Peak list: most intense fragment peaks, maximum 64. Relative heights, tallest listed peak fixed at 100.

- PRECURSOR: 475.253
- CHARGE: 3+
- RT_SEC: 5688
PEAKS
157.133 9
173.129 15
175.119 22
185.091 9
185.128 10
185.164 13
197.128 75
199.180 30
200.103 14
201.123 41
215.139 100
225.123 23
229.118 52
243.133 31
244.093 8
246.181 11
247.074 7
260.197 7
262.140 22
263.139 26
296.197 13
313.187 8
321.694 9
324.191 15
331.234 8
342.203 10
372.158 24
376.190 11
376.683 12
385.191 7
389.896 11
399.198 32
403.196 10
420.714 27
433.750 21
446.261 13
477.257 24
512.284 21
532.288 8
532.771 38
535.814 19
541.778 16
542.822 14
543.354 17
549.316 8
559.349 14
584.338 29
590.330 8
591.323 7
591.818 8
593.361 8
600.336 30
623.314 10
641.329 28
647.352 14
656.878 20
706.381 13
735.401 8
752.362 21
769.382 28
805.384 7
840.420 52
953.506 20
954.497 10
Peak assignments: 262.140 [y2] | 399.198 [y3] | 200.103 [y3^2] | 512.284 [y4] | 641.329 [y5] | 769.382 [y6] | 385.191 [y6^2] | 840.420 [y7] | 420.714 [y7^2] | 953.506 [y8] | 477.257 [y8^2] | 541.778 [y9^2] | 243.133 [b2] | 342.203 [b3] | 584.338 [b5] | 623.314 [y5-18] | 752.362 [y6-17] | 376.190 [y6-18^2] | 376.683 [y6-17^2] | 532.771 [y9-18^2] | 225.123 [b2-18] | 324.191 [b3-18] | 215.139 [a2] | 157.133 [internal-LA-28] | 185.128 [internal-LA] | 201.123 [internal-VE-28] | 229.118 [internal-VE] | 313.187 [internal-LAQ]
Top candidate: ELVELAQELHDK [almost certain, 99%]
Elemental formula: C62H102N16O22; Calculated mass: 1422.7355 Da; Backbone bonds with an ion: 9 of 11; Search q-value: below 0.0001; Taxon: Aquifex aeolicus; Order not fixed by the main ion series: E1-L2, D11-K12

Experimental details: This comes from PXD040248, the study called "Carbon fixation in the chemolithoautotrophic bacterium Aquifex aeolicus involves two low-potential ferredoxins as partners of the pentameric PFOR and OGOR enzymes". The sample was obtained from Aquifex aeolicus. Conditions of this sample: strain: VF5; material: cells; medium: SME mineral medium with thiosulfate under H2/CO2; time: late exponential phase; extract: total protein extract (5% SDS), S-Trap digestion. The enzyme used for digestion was trypsin. The instrument was Q Exactive, and the fragmentation method was HCD.